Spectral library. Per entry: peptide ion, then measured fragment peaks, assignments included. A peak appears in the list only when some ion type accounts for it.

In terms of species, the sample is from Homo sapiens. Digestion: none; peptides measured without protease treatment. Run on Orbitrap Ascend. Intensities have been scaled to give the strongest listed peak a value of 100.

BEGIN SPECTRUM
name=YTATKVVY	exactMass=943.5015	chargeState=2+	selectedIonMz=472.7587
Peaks
{136.076, 100.0} "Imm-Y";
{182.081, 24.4} "y1";
{237.123, 50.0} "a2";
{247.108, 7.5} "b2-H2O";
{265.118, 11.6} "b2";
{281.150, 5.0} "y2";
{301.187, 9.6} "ATK internal";
{318.145, 4.5} "b3-H2O";
{327.240, 4.0} "KVV internal";
{400.256, 34.2} "ATKV internal";
{428.287, 4.4} "TKVV internal";
{437.205, 4.1} "b4";
{508.312, 3.8} "y4";
{609.360, 14.4} "y5";
{646.356, 4.6} "b6-H2O";
{664.367, 15.1} "b6";
{680.398, 39.9} "y6";
{735.441, 5.0} "a7";
{763.438, 19.8} "b7";
{781.448, 18.2} "y7"
END SPECTRUM
Probability: 0.99

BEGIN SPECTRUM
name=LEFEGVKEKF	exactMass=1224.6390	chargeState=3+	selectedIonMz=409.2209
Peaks
{120.081, 100.0} "Imm-F";
{215.139, 47.0} "a2";
{243.135, 10.0} "b2";
{294.182, 10.4} "y2";
{334.140, 9.1} "FEG internal";
{354.208, 13.4} "y6^2";
{386.240, 16.3} "KEK internal";
{405.214, 5.8} "y3-H2O";
{414.235, 15.3} "EGVK internal";
{423.224, 6.4} "y3";
{551.320, 21.5} "y4";
{556.785, 11.1} "y9^2";
{707.410, 51.2} "y6";
{836.453, 62.7} "y7";
{983.520, 46.9} "y8";
{1094.552, 56.3} "y9-H2O"
END SPECTRUM
Probability: 0.99

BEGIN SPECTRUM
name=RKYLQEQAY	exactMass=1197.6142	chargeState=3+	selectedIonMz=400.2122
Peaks
{136.076, 100.0} "Imm-Y";
{182.081, 47.0} "y1";
{253.118, 4.1} "y2";
{448.267, 4.6} "b3";
{464.755, 4.0} "b7-H2O^2";
{533.355, 3.5} "a4";
{561.352, 6.9} "b4";
{672.383, 7.6} "b5-NH3";
{689.410, 17.1} "b5";
{818.453, 25.6} "b6";
{929.489, 11.6} "b7-NH3";
{946.512, 14.7} "b7";
{999.540, 8.4} "b8-H2O";
{1017.547, 4.7} "b8"
END SPECTRUM
Probability: 0.99

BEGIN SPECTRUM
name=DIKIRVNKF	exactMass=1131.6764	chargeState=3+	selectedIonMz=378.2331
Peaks
{120.081, 92.3} "Imm-F";
{166.087, 15.4} "y1";
{201.124, 89.7} "a2";
{420.259, 3.5} "b7^2";
{483.304, 2.9} "IRVN internal";
{498.314, 5.4} "RVNK internal";
{663.391, 5.6} "y5";
{759.451, 9.7} "y6-NH3";
{776.478, 30.7} "y6";
{839.513, 3.9} "b7";
{887.547, 40.4} "y7-NH3";
{904.573, 100.0} "y7";
{1017.656, 35.5} "y8"
END SPECTRUM
Probability: 0.99